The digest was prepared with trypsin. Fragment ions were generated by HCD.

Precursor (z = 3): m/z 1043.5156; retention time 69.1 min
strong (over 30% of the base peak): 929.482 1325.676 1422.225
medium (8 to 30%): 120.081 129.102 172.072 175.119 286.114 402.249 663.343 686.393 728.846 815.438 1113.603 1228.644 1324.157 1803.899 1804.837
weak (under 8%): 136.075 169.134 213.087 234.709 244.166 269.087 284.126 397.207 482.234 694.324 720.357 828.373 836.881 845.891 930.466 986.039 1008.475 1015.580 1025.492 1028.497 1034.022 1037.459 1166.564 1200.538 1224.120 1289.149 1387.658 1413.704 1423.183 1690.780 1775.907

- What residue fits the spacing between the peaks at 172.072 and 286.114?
  The difference is 114.042, which corresponds to asparagine (N), residue mass 114.043.

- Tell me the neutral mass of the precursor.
  With 1.00728 as the proton mass, (m/z − 1.00728) × 3 = 3127.525 Da.

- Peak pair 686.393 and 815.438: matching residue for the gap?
  It works out to 129.045, which fits glutamate (E) (residue mass 129.043).

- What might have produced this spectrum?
  NGNPVAENFRVEEFSLPDALNEGQVQVR (prob. 99%)

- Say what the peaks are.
  y12	1325.676
y25²⁺	1422.225
y8	929.482
y12²⁺	663.343
y7	815.438
y6	686.393
y23²⁺	1324.157
y10	1113.603
immonium F	120.081
b2	172.072
b3	286.114
b13²⁺	728.846
y1	175.119
y3	402.249
int(PD)	213.087
b18²⁺	1008.475
y21²⁺	1224.120
b15²⁺	845.891
int(PVAE)	397.207
b15-H2O²⁺	836.881
b15	1690.780
int(PDA)	284.126
y25-NH3²⁺	1413.704
b3-NH3	269.087
b5	482.234

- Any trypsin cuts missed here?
  Number missed: 1, directly after R10.

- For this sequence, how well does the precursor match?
  Calculated m/z 1043.5180 implies an error of -2.3 ppm.

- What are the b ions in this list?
  b2, b3, b5, b13, b15 and b18.